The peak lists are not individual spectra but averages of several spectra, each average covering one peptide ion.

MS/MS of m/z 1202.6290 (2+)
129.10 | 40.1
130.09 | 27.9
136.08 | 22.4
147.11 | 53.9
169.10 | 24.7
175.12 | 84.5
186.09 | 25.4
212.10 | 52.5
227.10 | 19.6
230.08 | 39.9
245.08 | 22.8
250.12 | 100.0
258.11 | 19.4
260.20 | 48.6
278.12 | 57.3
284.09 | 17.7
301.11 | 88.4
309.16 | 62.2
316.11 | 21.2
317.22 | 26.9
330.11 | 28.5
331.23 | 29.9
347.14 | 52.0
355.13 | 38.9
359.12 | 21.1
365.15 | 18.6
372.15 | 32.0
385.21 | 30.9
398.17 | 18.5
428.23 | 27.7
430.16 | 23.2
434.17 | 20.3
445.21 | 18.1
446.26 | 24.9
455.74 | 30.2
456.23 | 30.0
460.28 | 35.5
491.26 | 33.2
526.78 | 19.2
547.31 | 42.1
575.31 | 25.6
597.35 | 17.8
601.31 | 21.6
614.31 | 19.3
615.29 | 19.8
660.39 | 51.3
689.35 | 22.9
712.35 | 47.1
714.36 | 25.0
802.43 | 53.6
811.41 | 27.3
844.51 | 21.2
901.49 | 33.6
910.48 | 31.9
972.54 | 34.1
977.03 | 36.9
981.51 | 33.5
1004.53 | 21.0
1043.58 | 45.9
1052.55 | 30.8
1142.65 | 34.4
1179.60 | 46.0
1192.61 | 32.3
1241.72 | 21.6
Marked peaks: {"250.12": "a2", "309.16": "PPN internal", "278.12": "b2", "147.11": "y1", "802.43": "y7", "347.14": "b3-H2O", "260.20": "y2", "1043.58": "y10", "129.10": "y1-H2O", "460.28": "y4", "1142.65": "y11", "972.54": "y9", "901.49": "y8", "456.23": "PPNF internal", "331.23": "y3", "130.09": "y1-NH3", "575.31": "y5", "430.16": "NDEA internal", "689.35": "y6", "136.08": "Y immonium", "1241.72": "y12", "316.11": "DEA internal", "359.12": "NDE internal", "434.17": "b4-H2O", "365.15": "b3"}
Proposed peptides:
- NYSSPPNFGAKVVAAVLNDEALK 99%
Modified residues: none
Explained intensity: 43%

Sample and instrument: The sample was obtained from Escherichia coli. These are HCD spectra.